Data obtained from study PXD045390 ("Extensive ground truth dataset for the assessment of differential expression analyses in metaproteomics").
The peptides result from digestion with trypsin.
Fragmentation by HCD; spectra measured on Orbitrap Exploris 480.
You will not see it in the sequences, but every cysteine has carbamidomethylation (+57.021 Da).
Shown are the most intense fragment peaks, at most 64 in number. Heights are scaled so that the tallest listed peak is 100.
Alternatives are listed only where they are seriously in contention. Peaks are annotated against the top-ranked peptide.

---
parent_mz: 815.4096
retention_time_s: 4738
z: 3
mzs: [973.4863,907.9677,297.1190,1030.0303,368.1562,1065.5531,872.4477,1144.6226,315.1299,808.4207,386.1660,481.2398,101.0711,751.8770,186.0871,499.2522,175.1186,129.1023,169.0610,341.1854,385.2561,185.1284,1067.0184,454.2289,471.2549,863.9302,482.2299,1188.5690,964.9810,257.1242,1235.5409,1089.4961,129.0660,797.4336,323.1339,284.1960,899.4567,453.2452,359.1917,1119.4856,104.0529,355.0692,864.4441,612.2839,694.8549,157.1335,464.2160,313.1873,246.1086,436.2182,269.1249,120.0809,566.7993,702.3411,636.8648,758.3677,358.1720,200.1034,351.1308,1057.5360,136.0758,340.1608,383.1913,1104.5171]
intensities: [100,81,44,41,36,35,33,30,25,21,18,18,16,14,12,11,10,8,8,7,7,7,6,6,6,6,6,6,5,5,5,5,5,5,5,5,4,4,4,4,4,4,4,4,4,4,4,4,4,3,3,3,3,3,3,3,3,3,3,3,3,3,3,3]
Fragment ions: 101.0711 -> imm Q, 104.0529 -> imm M, 129.0660 -> int. AG, 136.0758 -> imm Y, 157.1335 -> int. AL-CO, 169.0610 -> b2-H2O, 175.1186 -> y1, 185.1284 -> int. AL, 186.0871 -> int. GQ, 200.1034 -> int. QA, 257.1242 -> int. QQ, 297.1190 -> b3-H2O, 313.1873 -> int. QAL, 315.1299 -> b3, 358.1720 -> a4, 368.1562 -> b4-H2O, 385.2561 -> y3, 386.1660 -> b4, 471.2549 -> a5, 481.2398 -> b5-H2O, 482.2299 -> b5-NH3, 499.2522 -> b5, 566.7993 -> y10 2+, 612.2839 -> b6-H2O, 694.8549 -> y12 2+, 751.8770 -> y13 2+, 808.4207 -> y14 2+, 863.9302 -> y15-NH3 2+, 872.4477 -> y15 2+, 899.4567 -> y16-NH3 2+, 907.9677 -> y16 2+, 964.9810 -> y17-NH3 2+, 973.4863 -> y17 2+, 1030.0303 -> y18 2+, 1065.5531 -> y19 2+
Peptide matches:
1. EGQALMAQLNQQYAGNGREPLR | 99%
Modifications: none
Theoretical neutral mass: 2443.2026 Da
Error: +1.8 ppm
Matched intensity: 80%
Order not fixed by the main ion series: E1-Q3, Y13-E19, P20-L21